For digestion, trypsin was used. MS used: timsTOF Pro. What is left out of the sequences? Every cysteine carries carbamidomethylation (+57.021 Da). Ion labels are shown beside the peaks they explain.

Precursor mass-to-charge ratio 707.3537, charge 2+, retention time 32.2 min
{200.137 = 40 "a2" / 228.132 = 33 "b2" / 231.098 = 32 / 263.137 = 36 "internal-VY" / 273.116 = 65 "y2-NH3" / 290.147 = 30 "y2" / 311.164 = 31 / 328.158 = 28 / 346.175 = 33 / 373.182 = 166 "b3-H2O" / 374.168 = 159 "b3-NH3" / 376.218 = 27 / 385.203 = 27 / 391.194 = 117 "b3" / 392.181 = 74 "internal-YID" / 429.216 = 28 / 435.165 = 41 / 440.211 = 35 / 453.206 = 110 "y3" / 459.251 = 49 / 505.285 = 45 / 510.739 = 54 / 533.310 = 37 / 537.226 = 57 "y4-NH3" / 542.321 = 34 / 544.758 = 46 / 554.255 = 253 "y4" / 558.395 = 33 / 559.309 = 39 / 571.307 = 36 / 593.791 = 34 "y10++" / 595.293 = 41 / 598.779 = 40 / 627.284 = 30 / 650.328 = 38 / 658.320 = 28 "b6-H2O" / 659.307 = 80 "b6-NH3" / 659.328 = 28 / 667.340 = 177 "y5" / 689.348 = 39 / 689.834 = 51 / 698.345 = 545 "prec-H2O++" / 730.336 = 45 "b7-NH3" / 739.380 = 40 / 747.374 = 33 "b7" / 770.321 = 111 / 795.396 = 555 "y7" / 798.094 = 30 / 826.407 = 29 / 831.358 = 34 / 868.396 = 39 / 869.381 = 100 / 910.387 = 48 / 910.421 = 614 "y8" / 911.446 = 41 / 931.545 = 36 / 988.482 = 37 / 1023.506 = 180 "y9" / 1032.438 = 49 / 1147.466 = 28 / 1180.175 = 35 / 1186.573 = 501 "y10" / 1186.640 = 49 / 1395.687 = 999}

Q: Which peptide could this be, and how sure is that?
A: QVYIDGALTYDR, 99%

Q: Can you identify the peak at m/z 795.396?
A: The identity of the m/z 795.396 peak is y7: the last 7 residues (GALTYDR), charge 1+.

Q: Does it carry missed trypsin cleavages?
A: It has none.

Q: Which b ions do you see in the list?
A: b2, b3 and b7.

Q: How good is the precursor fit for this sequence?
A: Against the calculated m/z of 707.3541, the error is -0.5 ppm.